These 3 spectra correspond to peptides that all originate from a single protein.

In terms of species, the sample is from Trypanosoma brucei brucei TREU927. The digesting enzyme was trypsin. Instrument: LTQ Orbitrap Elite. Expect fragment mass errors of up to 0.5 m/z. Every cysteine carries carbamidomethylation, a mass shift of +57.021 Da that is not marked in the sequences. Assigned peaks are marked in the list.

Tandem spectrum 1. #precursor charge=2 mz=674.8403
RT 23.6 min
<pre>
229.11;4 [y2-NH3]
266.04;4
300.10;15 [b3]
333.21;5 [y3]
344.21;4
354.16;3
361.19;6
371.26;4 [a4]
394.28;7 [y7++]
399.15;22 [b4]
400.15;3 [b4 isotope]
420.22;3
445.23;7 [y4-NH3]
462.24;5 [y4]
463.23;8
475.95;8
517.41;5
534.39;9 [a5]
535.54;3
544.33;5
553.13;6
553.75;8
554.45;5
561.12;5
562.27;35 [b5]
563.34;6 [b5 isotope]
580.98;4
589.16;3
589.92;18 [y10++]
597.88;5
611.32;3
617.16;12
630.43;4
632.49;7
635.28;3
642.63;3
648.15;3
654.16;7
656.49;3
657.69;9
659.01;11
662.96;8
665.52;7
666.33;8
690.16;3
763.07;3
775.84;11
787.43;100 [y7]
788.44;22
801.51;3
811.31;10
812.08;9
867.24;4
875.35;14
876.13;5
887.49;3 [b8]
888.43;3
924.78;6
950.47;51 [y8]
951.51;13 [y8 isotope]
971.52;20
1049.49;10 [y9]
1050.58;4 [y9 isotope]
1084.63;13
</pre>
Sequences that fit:
1. AVEVYPEVESAR - secure

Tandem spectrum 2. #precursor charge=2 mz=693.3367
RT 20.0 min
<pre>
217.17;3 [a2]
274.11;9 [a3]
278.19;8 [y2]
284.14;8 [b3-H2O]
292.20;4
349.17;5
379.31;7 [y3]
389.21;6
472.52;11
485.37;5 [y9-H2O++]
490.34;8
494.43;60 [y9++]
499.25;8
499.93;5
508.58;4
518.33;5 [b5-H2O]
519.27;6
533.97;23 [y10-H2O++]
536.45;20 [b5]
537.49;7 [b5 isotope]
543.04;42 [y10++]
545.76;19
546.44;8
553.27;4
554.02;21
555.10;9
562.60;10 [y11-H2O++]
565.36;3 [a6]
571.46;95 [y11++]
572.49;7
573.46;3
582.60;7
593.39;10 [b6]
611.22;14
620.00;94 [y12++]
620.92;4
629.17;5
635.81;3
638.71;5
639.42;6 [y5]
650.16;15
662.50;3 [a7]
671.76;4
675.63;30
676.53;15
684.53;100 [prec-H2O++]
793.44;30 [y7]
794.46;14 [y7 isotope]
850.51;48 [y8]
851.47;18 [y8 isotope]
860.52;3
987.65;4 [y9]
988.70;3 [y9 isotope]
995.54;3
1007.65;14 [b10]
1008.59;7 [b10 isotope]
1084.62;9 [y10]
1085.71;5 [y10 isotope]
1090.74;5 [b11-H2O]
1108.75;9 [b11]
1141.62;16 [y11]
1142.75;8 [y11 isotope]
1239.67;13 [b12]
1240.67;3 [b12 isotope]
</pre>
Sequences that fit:
1. FPGPHGPGPYTMK - secure

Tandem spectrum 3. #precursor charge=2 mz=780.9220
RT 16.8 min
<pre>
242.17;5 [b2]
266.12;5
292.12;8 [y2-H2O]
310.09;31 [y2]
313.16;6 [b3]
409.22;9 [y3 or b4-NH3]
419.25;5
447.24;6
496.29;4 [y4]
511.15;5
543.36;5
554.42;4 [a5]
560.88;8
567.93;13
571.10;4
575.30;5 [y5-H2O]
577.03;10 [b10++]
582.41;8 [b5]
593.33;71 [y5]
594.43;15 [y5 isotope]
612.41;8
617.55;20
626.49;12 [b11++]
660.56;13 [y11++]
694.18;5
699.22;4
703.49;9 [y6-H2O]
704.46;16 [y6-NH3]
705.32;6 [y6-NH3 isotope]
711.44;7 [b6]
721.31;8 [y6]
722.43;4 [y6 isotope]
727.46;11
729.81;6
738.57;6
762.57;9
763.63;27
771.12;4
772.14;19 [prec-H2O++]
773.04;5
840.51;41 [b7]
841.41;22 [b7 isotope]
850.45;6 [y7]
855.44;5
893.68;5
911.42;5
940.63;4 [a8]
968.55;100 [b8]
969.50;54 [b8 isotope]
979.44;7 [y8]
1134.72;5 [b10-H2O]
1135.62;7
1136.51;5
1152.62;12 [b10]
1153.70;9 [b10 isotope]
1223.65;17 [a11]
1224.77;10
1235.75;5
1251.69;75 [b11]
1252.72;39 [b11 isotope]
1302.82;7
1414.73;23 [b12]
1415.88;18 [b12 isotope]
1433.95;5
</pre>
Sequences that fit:
1. LQALREEQPSVYK - secure

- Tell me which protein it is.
  Uncharacterized protein (Tb07.28B13.610, Q57WG1).

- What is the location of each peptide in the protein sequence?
  FPGPHGPGPYTMK (37-49), AVEVYPEVESAR (108-119), LQALREEQPSVYK (360-372).

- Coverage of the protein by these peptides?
  8%, that is 38 of 449 residues.